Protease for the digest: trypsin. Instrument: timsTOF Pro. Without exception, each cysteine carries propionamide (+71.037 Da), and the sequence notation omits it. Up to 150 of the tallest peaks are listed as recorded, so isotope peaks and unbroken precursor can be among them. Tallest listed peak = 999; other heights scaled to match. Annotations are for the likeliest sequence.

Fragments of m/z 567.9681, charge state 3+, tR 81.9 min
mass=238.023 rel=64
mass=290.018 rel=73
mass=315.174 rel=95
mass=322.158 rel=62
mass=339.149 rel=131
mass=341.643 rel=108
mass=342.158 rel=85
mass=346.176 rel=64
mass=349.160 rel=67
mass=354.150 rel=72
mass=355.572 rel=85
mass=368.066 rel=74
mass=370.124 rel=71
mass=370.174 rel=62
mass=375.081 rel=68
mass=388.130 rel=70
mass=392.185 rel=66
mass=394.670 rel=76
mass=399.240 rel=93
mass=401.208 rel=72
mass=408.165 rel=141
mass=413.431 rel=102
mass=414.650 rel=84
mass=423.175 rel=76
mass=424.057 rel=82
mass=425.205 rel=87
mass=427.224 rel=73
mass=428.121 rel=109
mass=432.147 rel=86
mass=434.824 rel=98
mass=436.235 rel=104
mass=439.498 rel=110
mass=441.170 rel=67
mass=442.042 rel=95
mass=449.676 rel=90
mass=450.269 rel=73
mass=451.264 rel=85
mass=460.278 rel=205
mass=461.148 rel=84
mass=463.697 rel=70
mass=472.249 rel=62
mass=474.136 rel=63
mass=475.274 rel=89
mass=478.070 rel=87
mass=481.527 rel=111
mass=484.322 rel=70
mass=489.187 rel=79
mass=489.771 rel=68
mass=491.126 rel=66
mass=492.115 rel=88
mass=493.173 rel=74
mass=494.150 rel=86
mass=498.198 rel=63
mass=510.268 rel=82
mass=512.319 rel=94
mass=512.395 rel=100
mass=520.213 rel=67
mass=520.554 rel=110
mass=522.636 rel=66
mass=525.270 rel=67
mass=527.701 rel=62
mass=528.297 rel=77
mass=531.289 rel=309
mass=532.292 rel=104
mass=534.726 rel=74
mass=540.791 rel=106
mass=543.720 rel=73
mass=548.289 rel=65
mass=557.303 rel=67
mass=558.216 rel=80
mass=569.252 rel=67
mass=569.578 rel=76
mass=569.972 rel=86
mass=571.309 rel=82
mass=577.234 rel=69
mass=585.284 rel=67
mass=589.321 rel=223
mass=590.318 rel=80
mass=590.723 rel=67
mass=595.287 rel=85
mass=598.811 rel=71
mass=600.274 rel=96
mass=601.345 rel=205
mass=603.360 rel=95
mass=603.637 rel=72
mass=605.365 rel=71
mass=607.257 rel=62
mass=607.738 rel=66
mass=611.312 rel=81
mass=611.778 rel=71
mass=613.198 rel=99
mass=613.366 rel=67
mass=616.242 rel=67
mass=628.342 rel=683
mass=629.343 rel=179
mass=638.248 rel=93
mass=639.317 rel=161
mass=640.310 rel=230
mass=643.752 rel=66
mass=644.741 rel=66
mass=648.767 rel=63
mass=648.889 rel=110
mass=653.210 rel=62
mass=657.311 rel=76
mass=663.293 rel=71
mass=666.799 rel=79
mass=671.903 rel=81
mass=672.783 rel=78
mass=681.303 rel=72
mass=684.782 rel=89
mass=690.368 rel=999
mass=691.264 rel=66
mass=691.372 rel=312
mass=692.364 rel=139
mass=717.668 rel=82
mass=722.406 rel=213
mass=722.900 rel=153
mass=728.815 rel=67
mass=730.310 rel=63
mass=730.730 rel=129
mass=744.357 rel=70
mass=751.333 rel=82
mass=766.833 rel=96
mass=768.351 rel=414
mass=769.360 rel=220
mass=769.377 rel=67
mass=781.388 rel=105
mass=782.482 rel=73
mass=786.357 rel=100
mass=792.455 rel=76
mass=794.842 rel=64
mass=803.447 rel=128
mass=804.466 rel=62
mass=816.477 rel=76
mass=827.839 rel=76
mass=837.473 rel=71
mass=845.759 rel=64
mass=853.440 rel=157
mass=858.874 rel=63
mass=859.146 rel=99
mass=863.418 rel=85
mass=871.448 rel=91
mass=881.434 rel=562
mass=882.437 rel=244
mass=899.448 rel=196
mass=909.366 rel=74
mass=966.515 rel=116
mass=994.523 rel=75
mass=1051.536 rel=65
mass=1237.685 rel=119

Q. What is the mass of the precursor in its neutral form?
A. M = (m/z − 1.00728) × 3 = 1700.882 Da.

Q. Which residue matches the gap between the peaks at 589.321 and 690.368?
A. Spacing 101.047 -> threonine (T), residue mass 101.048.

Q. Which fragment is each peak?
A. 460.278 is y4, 589.321 is y5, 690.368 is y6, 803.447 is y7, 601.345 is y10²⁺, 722.406 is y12²⁺, 388.130 is b3, 657.311 is b5, 786.357 is b6, 899.448 is b7, 557.303 is b9²⁺, 571.309 is y5-H2O, 648.889 is y11-H2O²⁺, 370.124 is b3-H2O, 639.317 is b5-H2O, 768.351 is b6-H2O, 881.434 is b7-H2O, 994.523 is b8-H2O, 548.289 is b9-H2O²⁺, 769.377 is b13-H2O²⁺, 871.448 is a7, 512.319 is int(LREI), 691.372 is y6 isotope, 769.360 is b6-H2O isotope, 882.437 is b7-H2O isotope

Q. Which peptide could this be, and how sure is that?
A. EEELREILTELEAK (confidence 0.99)

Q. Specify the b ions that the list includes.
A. b3, b5, b6, b7 and b9.

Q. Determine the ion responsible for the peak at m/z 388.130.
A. The signal at m/z 388.130 is annotated b3: the first 3 residues (EEE), charge 1+.

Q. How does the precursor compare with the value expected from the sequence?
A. We calculate m/z 567.9684, so the error is -0.5 ppm.

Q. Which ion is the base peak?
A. m/z 690.368: y6, the last 6 residues (TELEAK), charge 1+.